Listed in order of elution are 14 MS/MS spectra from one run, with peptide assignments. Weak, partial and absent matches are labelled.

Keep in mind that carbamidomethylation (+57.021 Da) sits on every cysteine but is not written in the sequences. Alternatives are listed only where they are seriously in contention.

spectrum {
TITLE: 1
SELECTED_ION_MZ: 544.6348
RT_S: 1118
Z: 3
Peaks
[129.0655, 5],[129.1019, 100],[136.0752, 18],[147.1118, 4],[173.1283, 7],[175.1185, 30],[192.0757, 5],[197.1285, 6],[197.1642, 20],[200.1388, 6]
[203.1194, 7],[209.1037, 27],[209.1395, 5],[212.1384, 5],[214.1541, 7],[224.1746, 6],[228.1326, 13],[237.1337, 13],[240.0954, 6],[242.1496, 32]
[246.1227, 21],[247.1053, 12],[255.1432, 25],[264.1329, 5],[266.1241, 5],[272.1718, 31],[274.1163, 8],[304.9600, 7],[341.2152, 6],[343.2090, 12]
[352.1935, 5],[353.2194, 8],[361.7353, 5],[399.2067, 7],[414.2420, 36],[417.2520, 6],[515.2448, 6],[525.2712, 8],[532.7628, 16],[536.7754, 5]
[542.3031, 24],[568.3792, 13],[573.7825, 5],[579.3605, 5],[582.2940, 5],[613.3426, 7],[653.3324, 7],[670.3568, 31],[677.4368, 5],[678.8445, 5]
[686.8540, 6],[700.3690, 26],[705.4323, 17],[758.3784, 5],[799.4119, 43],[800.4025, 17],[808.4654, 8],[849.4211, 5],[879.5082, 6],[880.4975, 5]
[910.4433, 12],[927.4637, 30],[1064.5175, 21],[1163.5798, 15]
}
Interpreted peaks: y1 +R = 175.1185 | y2 +P = 272.1718 | y3 +A = 343.2090 | y4 +A = 414.2420 | y5 +Q = 542.3031 | y6 +Q = 670.3568 | y7 +E = 799.4119 | y8 +Q = 927.4637 | y9 +H = 1064.5175 | y9^2 = 532.7628 | y10 +V = 1163.5798 | y10^2 = 582.2940 | b5 = 568.3792 | b6 +H = 705.4323 | b6^2 = 353.2194 | b7^2 +Q = 417.2520 | y2-17 = 255.1432 | y5-17 = 525.2712 | y6-17 = 653.3324 | y8-17 = 910.4433 | y10-17^2 = 573.7825 | y12-18^2 = 686.8540 | b2-18 = 224.1746 | int QV-28 = 200.1388 | int VH-28 = 209.1395 | int LQ-28 = 214.1541 | int QV = 228.1326 | int VH = 237.1337 | int LQ = 242.1496 | int HQ = 266.1241 | int LQV = 341.2152
Suggested sequence: KLQVVHQEQQAAPR (high)
Calculated mass: 1630.8903 Da
Bonds covered: 10 of 13
Precursor neutral mass: 1630.883 Da

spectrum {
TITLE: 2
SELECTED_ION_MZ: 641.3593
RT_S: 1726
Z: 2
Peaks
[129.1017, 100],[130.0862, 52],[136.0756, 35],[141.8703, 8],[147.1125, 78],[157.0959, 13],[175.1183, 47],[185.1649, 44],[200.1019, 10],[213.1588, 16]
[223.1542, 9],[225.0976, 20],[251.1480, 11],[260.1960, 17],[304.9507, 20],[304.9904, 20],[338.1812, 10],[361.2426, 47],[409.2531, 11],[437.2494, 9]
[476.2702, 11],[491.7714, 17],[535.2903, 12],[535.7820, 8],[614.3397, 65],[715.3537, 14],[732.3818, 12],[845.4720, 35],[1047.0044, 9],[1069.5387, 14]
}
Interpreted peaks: y1 +K = 147.1125 | y2 +L = 260.1960 | y3 +T = 361.2426 | y4 +N(deam) = 476.2702 | y6 +QQ = 732.3818 | y7 +L = 845.4720 | y8^2 +H = 491.7714 | y9^2 +S = 535.2903 | b2 +VL = 213.1588 | b4 +SH = 437.2494 | y1-18 = 129.1017 | y1-17 = 130.0862 | y6-17 = 715.3537 | a2 = 185.1649 | a4 = 409.2531 | int HL-28 = 223.1542 | int SH = 225.0976 | int HL = 251.1480 | int LSH = 338.1812
Suggested sequence: VLSHLQQN(deam)TLK (high)
Calculated mass: 1280.7089 Da
Bonds covered: 8 of 10
Precursor neutral mass: 1280.704 Da

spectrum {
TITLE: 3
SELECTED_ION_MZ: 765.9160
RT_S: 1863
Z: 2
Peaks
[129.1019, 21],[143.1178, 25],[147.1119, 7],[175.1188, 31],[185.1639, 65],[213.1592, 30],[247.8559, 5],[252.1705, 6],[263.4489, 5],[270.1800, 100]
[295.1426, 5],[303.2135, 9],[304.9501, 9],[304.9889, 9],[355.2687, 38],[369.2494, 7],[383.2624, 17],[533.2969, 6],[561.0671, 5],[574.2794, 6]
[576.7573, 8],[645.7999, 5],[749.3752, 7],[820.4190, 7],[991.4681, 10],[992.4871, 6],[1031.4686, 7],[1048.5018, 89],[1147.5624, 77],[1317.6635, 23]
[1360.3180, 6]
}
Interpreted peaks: y1 +R = 175.1188 | y2 +K = 303.2135 | y4 +TE = 533.2969 | y6 +SE = 749.3752 | y7 +A = 820.4190 | y9 +GN = 991.4681 | y10 +G = 1048.5018 | y11 +V = 1147.5624 | y11^2 = 574.2794 | y13 +GI = 1317.6635 | b2 +LV = 213.1592 | b3 +G = 270.1800 | b4 +I = 383.2624 | y10-17 = 1031.4686 | b3-18 = 252.1705 | a2 = 185.1639 | a4 = 355.2687 | int VGIV = 369.2494
Suggested sequence: LVGIVGGNASETEKR isolated at M+1 (high)
Calculated mass: 1528.8209 Da
Bonds covered: 10 of 14
Precursor neutral mass: 1529.817 Da (M+1 peak)

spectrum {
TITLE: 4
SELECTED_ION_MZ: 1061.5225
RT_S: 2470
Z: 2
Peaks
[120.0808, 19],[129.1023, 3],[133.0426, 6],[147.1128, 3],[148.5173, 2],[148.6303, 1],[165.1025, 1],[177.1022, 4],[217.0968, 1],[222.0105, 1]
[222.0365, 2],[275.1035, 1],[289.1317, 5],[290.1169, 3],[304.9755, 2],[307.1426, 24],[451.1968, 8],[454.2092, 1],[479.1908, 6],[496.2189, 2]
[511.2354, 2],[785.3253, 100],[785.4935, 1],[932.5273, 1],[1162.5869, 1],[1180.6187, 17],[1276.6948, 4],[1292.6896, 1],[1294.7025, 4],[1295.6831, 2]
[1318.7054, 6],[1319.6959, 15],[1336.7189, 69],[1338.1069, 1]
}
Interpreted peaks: none made
Suggested sequence: unassigned
Precursor neutral mass: 2121.030 Da

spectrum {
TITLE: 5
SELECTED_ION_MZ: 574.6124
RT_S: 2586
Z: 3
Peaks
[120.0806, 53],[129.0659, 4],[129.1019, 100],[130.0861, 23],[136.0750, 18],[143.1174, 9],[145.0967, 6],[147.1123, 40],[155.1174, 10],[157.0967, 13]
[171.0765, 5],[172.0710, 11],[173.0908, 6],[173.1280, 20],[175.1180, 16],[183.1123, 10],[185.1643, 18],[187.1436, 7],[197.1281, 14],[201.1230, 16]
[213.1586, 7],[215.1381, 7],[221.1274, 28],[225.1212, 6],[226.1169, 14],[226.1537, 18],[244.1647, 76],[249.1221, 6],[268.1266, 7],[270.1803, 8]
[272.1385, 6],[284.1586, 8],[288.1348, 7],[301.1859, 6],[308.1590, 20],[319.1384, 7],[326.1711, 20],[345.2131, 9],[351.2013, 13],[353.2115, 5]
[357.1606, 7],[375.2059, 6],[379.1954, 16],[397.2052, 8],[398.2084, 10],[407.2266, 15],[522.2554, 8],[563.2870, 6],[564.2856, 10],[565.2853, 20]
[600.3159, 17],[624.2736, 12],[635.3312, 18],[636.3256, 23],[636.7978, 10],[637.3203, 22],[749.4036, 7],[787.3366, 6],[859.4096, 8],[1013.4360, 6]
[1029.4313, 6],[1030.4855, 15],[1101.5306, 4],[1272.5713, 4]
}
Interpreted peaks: y1 +K = 147.1123 | y2 +P = 244.1647 | y3 +Y = 407.2266 | y4 +D = 522.2554 | y5 +L = 635.3312 | y9 = 1030.4855 | y10 +A = 1101.5306 | y12 +GN = 1272.5713 | y12^2 = 636.7978 | b2 +LS = 201.1230 | y1-18 = 129.1019 | y1-17 = 130.0861 | y2-18 = 226.1537 | b2-18 = 183.1123 | b3-18 = 284.1586 | a2 = 173.1280 | int FGN = 319.1384 | F immonium = 120.0806 | Y immonium = 136.0750
Suggested sequence: LSTFGNAGNSHLDYPK isolated at M+1 (high)
Calculated mass: 1719.8216 Da
Bonds covered: 9 of 15
Precursor neutral mass: 1720.815 Da (M+1 peak)

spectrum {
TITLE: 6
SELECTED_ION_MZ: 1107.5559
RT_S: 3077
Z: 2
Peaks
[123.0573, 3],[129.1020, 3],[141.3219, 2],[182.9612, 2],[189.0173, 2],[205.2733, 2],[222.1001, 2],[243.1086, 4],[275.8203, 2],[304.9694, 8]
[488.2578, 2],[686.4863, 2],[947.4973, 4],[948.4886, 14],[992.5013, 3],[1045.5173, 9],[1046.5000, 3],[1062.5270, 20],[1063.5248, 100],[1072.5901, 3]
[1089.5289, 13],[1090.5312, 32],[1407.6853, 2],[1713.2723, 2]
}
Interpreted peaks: none made
Suggested sequence: no peptide assigned
Precursor neutral mass: 2213.097 Da

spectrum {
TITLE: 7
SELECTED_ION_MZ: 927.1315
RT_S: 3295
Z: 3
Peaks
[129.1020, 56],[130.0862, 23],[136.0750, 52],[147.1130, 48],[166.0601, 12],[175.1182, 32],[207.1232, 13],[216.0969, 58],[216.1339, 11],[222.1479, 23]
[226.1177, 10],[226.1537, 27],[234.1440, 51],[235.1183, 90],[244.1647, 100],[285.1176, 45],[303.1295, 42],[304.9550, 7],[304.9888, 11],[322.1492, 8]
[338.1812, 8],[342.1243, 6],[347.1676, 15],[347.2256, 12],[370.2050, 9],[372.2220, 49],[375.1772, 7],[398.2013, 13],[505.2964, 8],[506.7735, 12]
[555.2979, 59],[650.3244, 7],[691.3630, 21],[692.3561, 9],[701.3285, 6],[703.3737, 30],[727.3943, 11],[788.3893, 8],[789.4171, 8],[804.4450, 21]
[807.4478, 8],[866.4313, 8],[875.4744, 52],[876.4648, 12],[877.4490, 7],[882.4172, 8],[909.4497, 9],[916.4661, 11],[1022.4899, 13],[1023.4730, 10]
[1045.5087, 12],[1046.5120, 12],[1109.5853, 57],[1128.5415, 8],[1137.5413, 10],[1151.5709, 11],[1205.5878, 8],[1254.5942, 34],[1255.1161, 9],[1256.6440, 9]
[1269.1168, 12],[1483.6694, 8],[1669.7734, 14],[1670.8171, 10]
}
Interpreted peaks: y1 +K = 147.1130 | y2 +S = 234.1440 | y3 +L = 347.2256 | y5 +SA = 505.2964 | y7 +AD = 691.3630 | y8 +L = 804.4450 | y9 +A = 875.4744 | y10^2 +H = 506.7735 | y11 +P = 1109.5853 | y11^2 = 555.2979 | b2 +SQ = 216.0969 | b3 +S = 303.1295 | b6 +LPH = 650.3244 | b9 +SAT = 909.4497 | b17 = 1669.7734 | b23^2 = 1137.5413 | y1-18 = 129.1020 | y1-17 = 130.0862 | y2-18 = 216.1339 | y18-17^2 = 877.4490 | b3-18 = 285.1176 | b4-18 = 398.2013 | b23-18^2 = 1128.5415 | int PH-28 = 207.1232 | int PH = 235.1183 | int PHS = 322.1492
Suggested sequence: SQSLPHSATVTLSGTSDPHALADSALSK isolated at M+1 (fairly high)
Calculated mass: 2777.3832 Da
Bonds covered: 13 of 27
Precursor neutral mass: 2778.373 Da (M+1 peak)

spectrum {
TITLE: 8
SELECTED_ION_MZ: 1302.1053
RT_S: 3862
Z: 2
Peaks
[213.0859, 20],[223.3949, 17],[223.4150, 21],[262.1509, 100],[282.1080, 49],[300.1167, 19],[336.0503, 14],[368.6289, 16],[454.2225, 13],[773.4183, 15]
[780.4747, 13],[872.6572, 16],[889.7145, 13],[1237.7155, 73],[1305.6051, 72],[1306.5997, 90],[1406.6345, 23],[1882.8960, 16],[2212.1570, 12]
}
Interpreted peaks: y2 +SR = 262.1509 | y7 = 773.4183 | y12 = 1305.6051 | y13 +T = 1406.6345 | b2 +DP = 213.0859 | b3 +S = 300.1167 | b3-18 = 282.1080 | y12 isotope = 1306.5997
Suggested sequence: DPSVSSFSSSTLTPSSTCPSLVDSR isolated at M+2 (fairly high)
Calculated mass: 2600.1912 Da
Bonds covered: 6 of 24
Precursor neutral mass: 2602.196 Da (M+2 peak)

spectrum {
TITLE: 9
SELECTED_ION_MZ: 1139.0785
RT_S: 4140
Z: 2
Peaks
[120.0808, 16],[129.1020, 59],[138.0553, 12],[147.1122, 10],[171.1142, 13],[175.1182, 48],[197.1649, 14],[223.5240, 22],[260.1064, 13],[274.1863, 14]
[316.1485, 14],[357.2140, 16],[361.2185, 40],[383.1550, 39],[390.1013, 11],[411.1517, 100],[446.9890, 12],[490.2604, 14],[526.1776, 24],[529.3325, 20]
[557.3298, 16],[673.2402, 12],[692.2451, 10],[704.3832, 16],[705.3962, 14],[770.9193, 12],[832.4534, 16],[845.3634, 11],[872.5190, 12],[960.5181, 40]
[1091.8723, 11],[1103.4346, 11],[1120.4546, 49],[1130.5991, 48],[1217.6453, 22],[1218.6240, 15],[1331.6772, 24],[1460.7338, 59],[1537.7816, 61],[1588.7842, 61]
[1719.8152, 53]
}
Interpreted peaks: y1 +R = 175.1182 | y2 +V = 274.1863 | y3 +S = 361.2185 | y4 +E = 490.2604 | y6 +TL = 704.3832 | y7 +Q = 832.4534 | y8 +Q = 960.5181 | y10 +GL = 1130.5991 | y11 +S = 1217.6453 | y12 +N = 1331.6772 | y13 +E = 1460.7338 | y14 +Q = 1588.7842 | y15 +M = 1719.8152 | b3 +KID = 357.2140 | b5 +SL = 557.3298 | a5 = 529.3325 | int GL = 171.1142 | int MQ = 260.1064 | int IDS = 316.1485
Suggested sequence: KIDSLMQENSGLQQTLESVR isolated at M+1 (high)
Calculated mass: 2275.1478 Da
Bonds covered: 14 of 19
Precursor neutral mass: 2276.142 Da (M+1 peak)

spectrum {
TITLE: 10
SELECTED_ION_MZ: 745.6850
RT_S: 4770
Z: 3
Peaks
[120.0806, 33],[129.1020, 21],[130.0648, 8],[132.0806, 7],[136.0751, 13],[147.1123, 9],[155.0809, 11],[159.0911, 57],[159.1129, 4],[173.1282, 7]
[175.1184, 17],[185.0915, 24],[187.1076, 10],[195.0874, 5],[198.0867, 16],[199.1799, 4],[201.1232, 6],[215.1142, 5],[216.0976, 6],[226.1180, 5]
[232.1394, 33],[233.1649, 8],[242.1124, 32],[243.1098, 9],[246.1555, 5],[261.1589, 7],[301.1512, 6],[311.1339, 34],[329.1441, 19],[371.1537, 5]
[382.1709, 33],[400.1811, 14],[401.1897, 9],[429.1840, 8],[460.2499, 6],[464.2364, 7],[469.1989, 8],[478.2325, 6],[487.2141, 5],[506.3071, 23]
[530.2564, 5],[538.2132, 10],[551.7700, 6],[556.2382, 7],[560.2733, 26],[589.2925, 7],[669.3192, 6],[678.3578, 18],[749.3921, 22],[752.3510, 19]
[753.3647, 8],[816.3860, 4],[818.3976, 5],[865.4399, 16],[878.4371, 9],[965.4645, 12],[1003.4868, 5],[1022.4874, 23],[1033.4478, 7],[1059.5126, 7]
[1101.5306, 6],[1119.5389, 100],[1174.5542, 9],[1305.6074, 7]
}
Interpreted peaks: y1 +R = 175.1184 | y2 +A = 246.1555 | y4 +FL = 506.3071 | y6 +GD = 678.3578 | y7 +A = 749.3921 | y8 +E = 878.4371 | y9 +S = 965.4645 | y10 +G = 1022.4874 | y11 +P = 1119.5389 | y11^2 = 560.2733 | y12 +W = 1305.6074 | b3 +(carb)-AAG = 243.1098 | y11-18 = 1101.5306 | a3 = 215.1142 | int PG = 155.0809 | int SL-28 = 173.1282 | int AGS-18 = 198.0867 | int SL = 201.1232 | int AGS = 216.0976 | int FL-28 = 233.1649 | int PGS = 242.1124 | int FL = 261.1589 | int PGSE = 371.1537 | F immonium = 120.0806 | W immonium = 159.0911
Suggested sequence: (carb)-AAGSASSLGGGAWPGSEAGDFLAR (very low)
Precursor neutral mass: 2234.033 Da

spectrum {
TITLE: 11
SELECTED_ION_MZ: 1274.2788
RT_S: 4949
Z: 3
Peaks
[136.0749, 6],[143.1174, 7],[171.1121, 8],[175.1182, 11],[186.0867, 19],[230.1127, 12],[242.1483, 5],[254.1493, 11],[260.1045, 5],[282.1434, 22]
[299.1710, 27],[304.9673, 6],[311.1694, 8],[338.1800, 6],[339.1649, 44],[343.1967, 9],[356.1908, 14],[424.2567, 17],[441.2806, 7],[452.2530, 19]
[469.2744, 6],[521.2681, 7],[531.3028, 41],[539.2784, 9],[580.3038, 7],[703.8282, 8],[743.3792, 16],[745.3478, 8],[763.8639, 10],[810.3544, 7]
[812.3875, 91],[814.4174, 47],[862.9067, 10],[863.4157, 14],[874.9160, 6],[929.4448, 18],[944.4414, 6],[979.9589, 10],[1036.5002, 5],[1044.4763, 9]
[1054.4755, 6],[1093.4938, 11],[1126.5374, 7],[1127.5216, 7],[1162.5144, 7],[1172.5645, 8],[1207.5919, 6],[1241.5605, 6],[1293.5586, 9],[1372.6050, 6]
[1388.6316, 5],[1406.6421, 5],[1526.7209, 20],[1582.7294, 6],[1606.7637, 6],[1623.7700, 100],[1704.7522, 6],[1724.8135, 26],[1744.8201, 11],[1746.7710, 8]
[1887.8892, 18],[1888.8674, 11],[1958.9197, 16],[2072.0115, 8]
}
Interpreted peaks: y1 +R = 175.1182 | y4 +WVA = 531.3028 | y6 +PD = 743.3792 | y7 +A = 814.4174 | y8 +D = 929.4448 | y9 +D = 1044.4763 | y10 +K = 1172.5645 | y13 +PQE = 1526.7209 | y13^2 = 763.8639 | y14 +P = 1623.7700 | y14^2 = 812.3875 | y15 +T = 1724.8135 | y15^2 = 862.9067 | y16 +Y = 1887.8892 | y16^2 = 944.4414 | y17 +A = 1958.9197 | y17^2 = 979.9589 | y18 +L = 2072.0115 | y18^2 = 1036.5002 | y21^2 +TQL = 1207.5919 | b2 +QG = 186.0867 | b3 +I = 299.1710 | b4 +G = 356.1908 | b5 +L = 469.2744 | b12 = 1162.5144 | b13 +M = 1293.5586 | b14 +I = 1406.6421 | y14-17 = 1606.7637 | b3-17 = 282.1434 | b4-18 = 338.1800 | b4-17 = 339.1649 | b5-17 = 452.2530 | b6-17 = 539.2784 | b14-18 = 1388.6316 | a5 = 441.2806 | int GI-28 = 143.1174 | int GI = 171.1121 | int TQ = 230.1127 | int QL = 242.1483 | int ITQ = 343.1967 | int PPQEK = 580.3038 | Y immonium = 136.0749 | y15^2 isotope = 863.4157
Suggested sequence: QGIGLSTSSDSEMITQLLAYTPPQEKDDAPDWVAR isolated at M+1 (high)
Calculated mass: 3818.8309 Da
Bonds covered: 20 of 34
Precursor neutral mass: 3819.815 Da (M+1 peak)

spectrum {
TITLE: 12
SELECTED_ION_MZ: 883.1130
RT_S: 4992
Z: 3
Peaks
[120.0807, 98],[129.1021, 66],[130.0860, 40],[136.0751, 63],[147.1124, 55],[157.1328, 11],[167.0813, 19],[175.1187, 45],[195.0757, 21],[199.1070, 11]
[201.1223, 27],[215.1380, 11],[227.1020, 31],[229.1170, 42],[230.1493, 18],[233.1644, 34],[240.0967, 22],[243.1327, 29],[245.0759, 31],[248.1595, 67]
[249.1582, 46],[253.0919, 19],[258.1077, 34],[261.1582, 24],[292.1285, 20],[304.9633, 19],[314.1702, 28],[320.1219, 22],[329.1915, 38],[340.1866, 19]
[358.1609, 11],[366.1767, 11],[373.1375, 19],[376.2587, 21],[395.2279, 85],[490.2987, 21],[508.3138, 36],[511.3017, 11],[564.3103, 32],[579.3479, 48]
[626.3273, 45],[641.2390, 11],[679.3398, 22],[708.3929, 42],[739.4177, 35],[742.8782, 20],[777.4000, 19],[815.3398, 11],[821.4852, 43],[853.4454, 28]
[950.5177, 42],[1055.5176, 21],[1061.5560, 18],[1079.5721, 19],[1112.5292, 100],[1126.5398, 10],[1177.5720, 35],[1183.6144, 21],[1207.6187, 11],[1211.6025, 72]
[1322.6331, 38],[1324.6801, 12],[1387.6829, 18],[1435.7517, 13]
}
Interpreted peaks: b13^2 = 742.8782 | y2-18 = 227.1020 | F immonium = 120.0807
Suggested sequence: KPKPM(ox)LETEVLDSEEGGLATIFEP isolated at M+1 (very low); alternatively LTCAPAPSGSLRIMEGPQEYLLSR isolated at M+1 (very low)
Precursor neutral mass: 2646.317 Da (M+1 peak)

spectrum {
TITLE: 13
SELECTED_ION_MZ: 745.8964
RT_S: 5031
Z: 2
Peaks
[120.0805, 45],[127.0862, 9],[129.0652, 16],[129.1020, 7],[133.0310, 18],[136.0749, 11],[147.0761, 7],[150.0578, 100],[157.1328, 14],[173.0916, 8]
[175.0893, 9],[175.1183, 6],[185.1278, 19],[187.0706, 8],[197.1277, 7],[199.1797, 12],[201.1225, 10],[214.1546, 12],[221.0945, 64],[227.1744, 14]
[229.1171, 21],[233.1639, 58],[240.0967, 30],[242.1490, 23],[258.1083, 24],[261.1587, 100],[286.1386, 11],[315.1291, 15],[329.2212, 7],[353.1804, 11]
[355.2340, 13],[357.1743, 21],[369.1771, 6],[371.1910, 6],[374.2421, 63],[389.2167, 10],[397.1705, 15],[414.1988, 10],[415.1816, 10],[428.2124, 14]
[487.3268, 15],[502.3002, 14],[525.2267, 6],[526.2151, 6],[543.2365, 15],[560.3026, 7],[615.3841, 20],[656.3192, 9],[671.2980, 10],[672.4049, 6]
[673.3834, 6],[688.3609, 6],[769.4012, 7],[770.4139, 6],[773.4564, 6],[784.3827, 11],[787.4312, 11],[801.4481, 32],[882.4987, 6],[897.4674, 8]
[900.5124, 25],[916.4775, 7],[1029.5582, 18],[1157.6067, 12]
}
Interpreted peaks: y1 +M = 150.0578 | y2 +A = 221.0945 | b2 +FL = 261.1587 | b3 +I = 374.2421 | b4 +L = 487.3268 | b5 +Q = 615.3841 | b6 +G = 672.4049 | b7 +E = 801.4481 | b8 +V = 900.5124 | b9 +E = 1029.5582 | b10 +Q = 1157.6067 | b8-18 = 882.4987 | a2 = 233.1639 | a7 = 773.4564 | int IA-28 = 157.1328 | int IA = 185.1278 | int GE = 187.0706 | int LI-28 = 199.1797 | int EV-28 = 201.1225 | int LQ-28 = 214.1546 | int LI = 227.1744 | int EV = 229.1171 | int EQ-18 = 240.0967 | int LQ = 242.1490 | int EQ = 258.1083 | int GEV = 286.1386 | int QGE = 315.1291 | int EQI-18 = 353.1804 | int ILQ = 355.2340 | int VEQ = 357.1743 | int EQI = 371.1910 | int QGEV = 414.1988 | int GEVE = 415.1816 | int LQGE = 428.2124 | F immonium = 120.0805
Suggested sequence: FLILQGEVEQIAM (high)
Calculated mass: 1489.7851 Da
Bonds covered: 11 of 12
Precursor neutral mass: 1489.778 Da

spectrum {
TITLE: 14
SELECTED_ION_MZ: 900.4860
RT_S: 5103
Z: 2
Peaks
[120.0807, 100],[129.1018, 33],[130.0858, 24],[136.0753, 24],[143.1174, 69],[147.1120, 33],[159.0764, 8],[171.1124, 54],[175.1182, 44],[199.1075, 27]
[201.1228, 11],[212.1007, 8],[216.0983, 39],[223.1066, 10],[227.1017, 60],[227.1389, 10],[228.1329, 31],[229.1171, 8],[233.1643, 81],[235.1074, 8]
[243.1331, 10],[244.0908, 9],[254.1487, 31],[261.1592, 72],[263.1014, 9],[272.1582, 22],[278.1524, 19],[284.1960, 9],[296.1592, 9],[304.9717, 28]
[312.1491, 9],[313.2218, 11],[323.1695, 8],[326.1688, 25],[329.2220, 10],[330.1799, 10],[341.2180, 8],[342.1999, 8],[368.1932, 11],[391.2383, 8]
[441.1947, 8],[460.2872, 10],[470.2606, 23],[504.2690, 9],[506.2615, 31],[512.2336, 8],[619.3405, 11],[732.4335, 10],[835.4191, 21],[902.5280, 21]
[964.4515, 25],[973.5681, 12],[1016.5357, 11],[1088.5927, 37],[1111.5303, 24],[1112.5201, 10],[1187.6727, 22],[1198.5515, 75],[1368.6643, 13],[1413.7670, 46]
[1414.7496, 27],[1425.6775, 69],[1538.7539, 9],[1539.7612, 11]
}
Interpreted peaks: y1 +K = 147.1120 | y2 +M = 278.1524 | y3 +I = 391.2383 | y4 +D = 506.2615 | y5 +I = 619.3405 | y6 +L = 732.4335 | y8 +GL = 902.5280 | y9 +A = 973.5681 | y10 +D = 1088.5927 | y11 +V = 1187.6727 | y13 +PE = 1413.7670 | b2 +GL = 171.1124 | b3 +T = 272.1582 | y1-18 = 129.1018 | y1-17 = 130.0858 | b3-18 = 254.1487 | b4-18 = 368.1932 | a2 = 143.1174 | int DAG = 244.0908 | int GLL = 284.1960 | int PEV = 326.1688 | int LID = 342.1999 | int PEVD = 441.1947 | int PEVDA = 512.2336
Suggested sequence: GLTNPEVDAGLLIDIMK isolated at M+1 (high)
Calculated mass: 1797.9546 Da
Bonds covered: 13 of 16
Precursor neutral mass: 1798.957 Da (M+1 peak)

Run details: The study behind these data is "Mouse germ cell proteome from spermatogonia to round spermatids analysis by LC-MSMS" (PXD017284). This sample is of Mus musculus origin. Sample conditions: material: male germ cells; fraction: fraction 3. Proteolysis was carried out with trypsin. Acquisition: HCD on Q Exactive HF.